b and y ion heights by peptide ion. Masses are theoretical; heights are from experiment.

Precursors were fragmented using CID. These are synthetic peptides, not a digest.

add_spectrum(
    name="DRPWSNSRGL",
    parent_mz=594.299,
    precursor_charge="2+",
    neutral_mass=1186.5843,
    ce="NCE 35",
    peak_list={
    189.1234: (2, "y2+"),
    272.1353: (24, "b2+"),
    317.1694: (1, "y6++"),
    345.2245: (1, "y3+"),
    369.1881: (1, "b3+"),
    378.6748: (1, "b6++"),
    410.2090: (1, "y7++"),
    422.1908: (1, "b7++"),
    432.2565: (4, "y4+"),
    458.7354: (20, "y8++"),
    500.2414: (27, "b8++"),
    528.7521: (76, "b9++"),
    536.7859: (10, "y9++"),
    546.2994: (6, "y5+"),
    555.2674: (9, "b4+"),
    633.3315: (21, "y6+"),
    642.2994: (4, "b5+"),
    756.3423: (6, "b6+"),
    819.4108: (10, "y7+"),
    843.3744: (5, "b7+"),
    916.4636: (100, "y8+"),
    999.4755: (1, "b8+"),
    1056.4969: (1, "b9+")
}
)

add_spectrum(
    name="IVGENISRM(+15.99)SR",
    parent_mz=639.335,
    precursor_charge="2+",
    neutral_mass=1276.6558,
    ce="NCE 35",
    peak_list={
    213.1598: (17, "b2+"),
    262.1510: (17, "y2+"),
    270.1812: (11, "b3+"),
    383.2054: (1, "y6++"),
    399.2238: (10, "b4+"),
    409.1864: (19, "y3+"),
    440.2269: (100, "y7++"),
    504.7482: (8, "y8++"),
    508.7633: (5, "b9++"),
    513.2667: (19, "b5+"),
    533.2589: (13, "y9++"),
    552.2793: (7, "b10++"),
    565.2875: (15, "y4+"),
    582.7932: (26, "y10++"),
    626.3508: (18, "b6+"),
    652.3195: (7, "y5+"),
    713.3828: (5, "b7+"),
    869.4839: (34, "b8+"),
    879.4465: (7, "y7+"),
    1016.5193: (16, "b9+"),
    1065.5106: (3, "y9+"),
    1103.5514: (25, "b10+")
}
)

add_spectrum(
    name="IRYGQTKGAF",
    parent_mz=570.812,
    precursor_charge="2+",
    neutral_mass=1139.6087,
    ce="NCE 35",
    peak_list={
    166.0863: (5, "y1+"),
    237.1234: (2, "y2+"),
    262.1474: (1, "y5++"),
    270.1924: (16, "b2+"),
    294.1448: (2, "y3+"),
    309.6715: (1, "b5++"),
    326.1767: (1, "y6++"),
    354.6874: (1, "y7++"),
    360.1954: (1, "b6++"),
    422.2398: (16, "y4+"),
    424.2429: (12, "b7++"),
    433.2558: (4, "b3+"),
    436.2191: (1, "y8++"),
    452.7536: (36, "b8++"),
    488.2722: (100, "b9++"),
    490.2773: (6, "b4+"),
    514.2696: (5, "y9++"),
    523.2875: (8, "y5+"),
    618.3358: (36, "b5+"),
    651.3461: (1, "y6+"),
    708.3675: (2, "y7+"),
    719.3835: (45, "b6+"),
    847.4785: (42, "b7+"),
    871.4308: (12, "y8+"),
    904.4999: (4, "b8+"),
    975.5370: (2, "b9+"),
    1027.5320: (1, "y9+")
}
)

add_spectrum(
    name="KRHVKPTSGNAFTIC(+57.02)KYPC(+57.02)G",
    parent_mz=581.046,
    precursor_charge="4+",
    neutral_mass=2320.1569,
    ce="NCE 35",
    peak_list={
    217.1467: (1, "b5+++"),
    236.0699: (6, "y2+"),
    261.1690: (3, "b4++"),
    283.1802: (1, "b7+++"),
    285.2033: (1, "b2+"),
    312.1909: (2, "b8+++"),
    325.2165: (8, "b5++"),
    331.1980: (1, "b9+++"),
    333.1227: (40, "y3+"),
    369.2123: (1, "b10+++"),
    392.6595: (25, "y6++"),
    392.8914: (25, "b11+++"),
    422.2623: (2, "b3+"),
    424.2667: (3, "b7++"),
    441.9142: (30, "b12+++"),
    449.2015: (32, "y7++"),
    467.7827: (3, "b8++"),
    475.5967: (58, "b13+++"),
    496.1860: (11, "y4+"),
    496.2934: (11, "b9++"),
    499.7253: (22, "y8++"),
    513.2914: (64, "b14+++"),
    521.3307: (6, "b4+"),
    553.3149: (29, "b10++"),
    566.6350: (38, "b15+++"),
    588.8334: (20, "b11++"),
    609.3333: (19, "b16+++"),
    624.2810: (18, "y5+"),
    649.4257: (10, "b5+"),
    662.3677: (53, "b12++"),
    679.6609: (3, "y18+++"),
    694.3103: (4, "y12++"),
    696.0387: (21, "b18+++"),
    712.8915: (74, "b13++"),
    731.6946: (18, "y19+++"),
    746.4784: (4, "b6+"),
    749.3822: (9, "b19+++"),
    769.4335: (38, "b14++"),
    784.3116: (100, "y6+"),
    788.3502: (4, "y14++"),
    836.8765: (1, "y15++"),
    847.5261: (1, "b7+"),
    849.4489: (5, "b15++"),
    897.3958: (18, "y7+"),
    913.4963: (4, "b16++"),
    934.5581: (1, "b8+"),
    950.4583: (1, "y17++"),
    991.5796: (1, "b9+"),
    998.4434: (12, "y8+"),
    1043.5543: (1, "b18++"),
    1105.6226: (1, "b10+"),
    1123.5697: (1, "b19++"),
    1145.5118: (1, "y9+"),
    1323.7280: (1, "b12+")
}
)

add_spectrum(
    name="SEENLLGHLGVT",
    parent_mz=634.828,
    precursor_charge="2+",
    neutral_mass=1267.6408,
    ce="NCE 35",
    peak_list={
    217.0819: (1, "b2+"),
    219.1339: (1, "y2+"),
    276.1554: (1, "y3+"),
    346.1245: (2, "b3+"),
    348.7056: (1, "y7++"),
    389.2395: (4, "y4+"),
    440.7116: (1, "b8++"),
    460.1674: (1, "b4+"),
    497.2536: (1, "b9++"),
    525.7643: (14, "b10++"),
    526.2984: (14, "y5+"),
    526.7904: (6, "y10++"),
    573.2515: (10, "b5+"),
    575.2986: (100, "b11++"),
    583.3198: (30, "y6+"),
    591.3117: (1, "y11++"),
    686.3356: (14, "b6+"),
    696.4039: (19, "y7+"),
    743.3570: (1, "b7+"),
    809.4880: (3, "y8+"),
    880.4159: (8, "b8+"),
    923.5309: (5, "y9+"),
    993.5000: (8, "b9+"),
    1050.5215: (21, "b10+"),
    1052.5735: (5, "y10+"),
    1149.5898: (10, "b11+")
}
)

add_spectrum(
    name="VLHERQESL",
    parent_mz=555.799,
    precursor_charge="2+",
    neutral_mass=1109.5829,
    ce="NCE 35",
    peak_list={
    213.1598: (2, "b2+"),
    219.1339: (2, "y2+"),
    318.1848: (1, "b5++"),
    348.1765: (1, "y3+"),
    350.2187: (8, "b3+"),
    381.1931: (1, "y6++"),
    382.2141: (2, "b6++"),
    446.7354: (21, "b7++"),
    449.7225: (100, "y7++"),
    476.2351: (2, "y4+"),
    479.2613: (4, "b4+"),
    490.2514: (30, "b8++"),
    506.2645: (12, "y8++"),
    632.3362: (7, "y5+"),
    635.3624: (2, "b5+"),
    761.3788: (13, "y6+"),
    763.4210: (2, "b6+"),
    892.4636: (5, "b7+"),
    898.4377: (12, "y7+"),
    979.4955: (1, "b8+"),
    1011.5218: (1, "y8+")
}
)

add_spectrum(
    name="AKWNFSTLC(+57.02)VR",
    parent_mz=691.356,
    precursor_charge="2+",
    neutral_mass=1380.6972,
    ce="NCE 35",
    peak_list={
    200.1394: (4, "b2+"),
    274.1874: (4, "y2+"),
    324.1686: (1, "b5++"),
    367.6847: (1, "b6++"),
    368.1945: (4, "y6++"),
    386.2187: (14, "b3+"),
    418.2085: (1, "b7++"),
    434.2180: (18, "y3+"),
    500.2616: (6, "b4+"),
    547.3021: (16, "y4+"),
    554.7659: (2, "b9++"),
    591.7899: (6, "y9++"),
    604.3000: (6, "b10++"),
    647.3300: (22, "b5+"),
    648.3497: (31, "y5+"),
    655.8373: (17, "y10++"),
    734.3621: (5, "b6+"),
    735.3818: (69, "y6+"),
    835.4097: (3, "b7+"),
    882.4502: (46, "y7+"),
    948.4938: (9, "b8+"),
    996.4931: (64, "y8+"),
    1108.5244: (3, "b9+"),
    1182.5724: (100, "y9+"),
    1207.5929: (7, "b10+"),
    1310.6674: (1, "y10+")
}
)

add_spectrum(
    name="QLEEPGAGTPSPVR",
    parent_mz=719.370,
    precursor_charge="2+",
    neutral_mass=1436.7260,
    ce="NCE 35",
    peak_list={
    242.1499: (1, "b2+"),
    274.1874: (8, "y2+"),
    357.2007: (5, "y7++"),
    371.1925: (18, "b3+"),
    371.2401: (18, "y3+"),
    421.2299: (1, "y9++"),
    458.2722: (8, "y4+"),
    469.7563: (73, "y10++"),
    500.2351: (5, "b4+"),
    534.2776: (40, "y11++"),
    555.3250: (54, "y5+"),
    597.2878: (47, "b5+"),
    598.7990: (17, "y12++"),
    655.3409: (19, "y13++"),
    656.3726: (24, "y6+"),
    713.3940: (31, "y7+"),
    725.3464: (4, "b7+"),
    782.3679: (4, "b8+"),
    784.4312: (17, "y8+"),
    841.4526: (4, "y9+"),
    883.4156: (6, "b9+"),
    938.5054: (100, "y10+"),
    1067.5004: (1, "b11+"),
    1067.5480: (1, "y11+"),
    1164.5531: (5, "b12+"),
    1263.6216: (8, "b13+"),
    1309.6747: (1, "y13+")
}
)

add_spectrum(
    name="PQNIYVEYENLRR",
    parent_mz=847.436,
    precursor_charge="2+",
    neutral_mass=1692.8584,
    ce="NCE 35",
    peak_list={
    331.2201: (7, "y2+"),
    340.1616: (81, "b3+"),
    444.3041: (7, "y3+"),
    453.2456: (38, "b4+"),
    490.2514: (5, "y7++"),
    558.3470: (60, "y4+"),
    616.3090: (37, "b5+"),
    621.3173: (26, "y9++"),
    677.8593: (22, "y10++"),
    687.3896: (17, "y5+"),
    715.3774: (26, "b6+"),
    734.8808: (51, "y11++"),
    760.3806: (23, "b12++"),
    844.4199: (1, "b7+"),
    850.4530: (2, "y6+"),
    979.4955: (20, "y7+"),
    1007.4833: (6, "b8+"),
    1078.5640: (28, "y8+"),
    1136.5259: (19, "b9+"),
    1241.6273: (33, "y9+"),
    1250.5688: (5, "b10+"),
    1354.7114: (5, "y10+"),
    1363.6528: (6, "b11+"),
    1468.7543: (12, "y11+"),
    1519.7540: (100, "b12+")
}
)

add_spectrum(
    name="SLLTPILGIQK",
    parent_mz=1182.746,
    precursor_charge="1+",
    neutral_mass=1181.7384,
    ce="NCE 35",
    peak_list={
    388.2554: (1, "y3+"),
    415.2551: (1, "b4+"),
    445.2769: (24, "y4+"),
    512.3079: (3, "b5+"),
    558.3610: (35, "y5+"),
    625.3920: (5, "b6+"),
    671.4450: (2, "y6+"),
    738.4760: (6, "b7+"),
    768.4978: (100, "y7+"),
    795.4974: (13, "b8+"),
    869.5455: (30, "y8+"),
    908.5815: (24, "b9+"),
    982.6295: (16, "y9+"),
    1036.6401: (20, "b10+"),
    1095.7136: (2, "y10+")
}
)